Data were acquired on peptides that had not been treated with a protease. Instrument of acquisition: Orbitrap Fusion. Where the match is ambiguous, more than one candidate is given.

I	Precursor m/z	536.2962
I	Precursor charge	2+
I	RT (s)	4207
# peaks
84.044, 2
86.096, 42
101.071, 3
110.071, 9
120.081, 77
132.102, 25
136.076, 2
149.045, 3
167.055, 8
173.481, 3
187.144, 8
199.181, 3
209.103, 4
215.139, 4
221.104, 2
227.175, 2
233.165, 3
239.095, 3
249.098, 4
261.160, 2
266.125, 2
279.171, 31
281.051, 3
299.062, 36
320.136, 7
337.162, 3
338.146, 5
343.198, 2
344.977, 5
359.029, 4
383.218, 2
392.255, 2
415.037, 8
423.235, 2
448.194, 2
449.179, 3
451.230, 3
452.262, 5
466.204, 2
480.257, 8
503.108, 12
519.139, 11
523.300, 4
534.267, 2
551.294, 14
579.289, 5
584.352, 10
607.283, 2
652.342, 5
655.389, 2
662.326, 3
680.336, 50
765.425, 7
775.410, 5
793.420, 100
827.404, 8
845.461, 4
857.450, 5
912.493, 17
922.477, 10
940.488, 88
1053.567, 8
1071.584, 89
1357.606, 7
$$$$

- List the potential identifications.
  TLQHAEIFL 0.99

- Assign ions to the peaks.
  793.420 (b7), 1071.584 (parent), 940.488 (b8), 120.081 (imm F), 680.336 (b6), 86.096 (imm L/I), 279.171 (y2), 132.102 (y1), 912.493 (a8), 551.294 (b5), 922.477 (b8-H2O), 110.071 (imm H), 187.144 (a2), 480.257 (b4), 765.425 (a7), 320.136 (internal HAE-H2O), 775.410 (b7-H2O), 338.146 (internal HAE), 857.450 (y7), 652.342 (a6), 452.262 (a4), 209.103 (internal HA), 215.139 (b2), 523.300 (a5), 101.071 (imm Q), 337.162 (internal QHA), 451.230 (internal HAEI), 662.326 (b6-H2O), 466.204 (internal QHAE), 266.125 (internal QH), 84.044 (imm E-H2O), 392.255 (y3), 343.198 (b3), 261.160 (y2-H2O), 534.267 (b5-NH3)

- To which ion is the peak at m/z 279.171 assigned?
  The ion y2 gives the peak at m/z 279.171; it corresponds to the last 2 residues (FL), charge 1+.

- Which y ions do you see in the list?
  y1, y2, y3 and y7.

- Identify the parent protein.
  Cystathionine gamma-lyase (CTH, P32929), residues 321 to 329.